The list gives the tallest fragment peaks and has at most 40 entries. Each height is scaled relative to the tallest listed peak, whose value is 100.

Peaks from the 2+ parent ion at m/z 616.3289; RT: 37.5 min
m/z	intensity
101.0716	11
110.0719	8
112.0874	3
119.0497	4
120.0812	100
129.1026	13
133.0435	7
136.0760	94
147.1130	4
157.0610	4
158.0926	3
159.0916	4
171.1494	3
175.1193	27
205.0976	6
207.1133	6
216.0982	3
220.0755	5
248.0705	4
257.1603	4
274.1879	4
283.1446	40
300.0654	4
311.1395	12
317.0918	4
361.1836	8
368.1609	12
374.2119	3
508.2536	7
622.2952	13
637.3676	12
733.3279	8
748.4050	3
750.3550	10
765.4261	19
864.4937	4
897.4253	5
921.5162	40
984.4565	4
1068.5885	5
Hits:
  YFGVQSYIVR - confident, 99%
Chemical formula: C59H86N14O15; Calculated mass: 1230.6397 Da; Error: +2.9 ppm; Intensity explained: 77%; Bond coverage: 7 of 9; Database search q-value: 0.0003; Source protein: Lipocalin 2 (LCN2, A0A9L0SLH9); Position in protein: 228-237; Order taken from the database: S6-I8
What each peak is: immonium Q 101.0716 | immonium R-NH3 112.0874 | immonium F 120.0812 | immonium Y 136.0760 | y1-NH3 158.0926 | y1 175.1193 | int. FG 205.0976 | int. QS 216.0982 | y2-NH3 257.1603 | y2 274.1879 | a2 283.1446 | b2 311.1395 | b3 368.1609 | y6-H2O²⁺ 374.2119 | y5 637.3676 | y6-NH3 748.4050 | y6 765.4261 | y7 864.4937 | y8 921.5162 | y9 1068.5885
Probable second peptide in the scan: C(cam)SSFQNFGER/2 at m/z 616.27, with b2 248.0705 | y3 361.1836 | y4 508.2536 | y5 622.2952 | y6 750.3550 | y7 897.4253 | y8 984.4565

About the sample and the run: The sample comes from Equus caballus. Conditions of this sample: material: synovial fluid; extract: native (no depletion). The sample was digested using trypsin. Source instrument: Q Exactive.